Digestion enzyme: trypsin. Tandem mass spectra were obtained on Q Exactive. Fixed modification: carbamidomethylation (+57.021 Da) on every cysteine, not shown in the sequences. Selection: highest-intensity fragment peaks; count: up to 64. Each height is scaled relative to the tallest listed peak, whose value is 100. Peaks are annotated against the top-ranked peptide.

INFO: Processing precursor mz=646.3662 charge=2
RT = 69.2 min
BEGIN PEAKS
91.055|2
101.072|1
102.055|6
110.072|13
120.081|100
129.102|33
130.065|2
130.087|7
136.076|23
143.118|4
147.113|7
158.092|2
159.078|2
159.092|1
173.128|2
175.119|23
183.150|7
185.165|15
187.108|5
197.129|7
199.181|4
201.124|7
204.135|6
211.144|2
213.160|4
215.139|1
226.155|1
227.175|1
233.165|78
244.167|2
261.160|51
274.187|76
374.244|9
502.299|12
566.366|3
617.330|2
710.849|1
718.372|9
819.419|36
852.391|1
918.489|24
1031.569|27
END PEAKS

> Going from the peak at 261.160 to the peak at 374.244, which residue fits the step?
Gap of 113.084 observed, consistent with residue mass 113.084 for leucine or isoleucine (L/I).

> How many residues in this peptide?
Its length is 11 residues.

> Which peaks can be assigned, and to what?
175.119: y1
274.187: y2
502.299: y4
617.330: y5
718.372: y6
819.419: y7
918.489: y8
1031.569: y9
261.160: b2
374.244: b3
158.092: y1-NH3
233.165: a2
173.128: internal-VT-CO
185.165: internal-LV-CO
199.181: internal-IL-CO
201.124: internal-VT
213.160: internal-LV
227.175: internal-IL
120.081: Imm-F

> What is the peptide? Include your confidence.
FILVTTDLDVR (almost certain, 99%)

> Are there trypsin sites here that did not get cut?
No missed sites.

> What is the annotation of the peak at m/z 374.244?
For m/z 374.244, the assignment is b3: the first 3 residues (FIL), charge 1+.

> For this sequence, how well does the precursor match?
Calc. m/z 646.3665, error -0.4 ppm.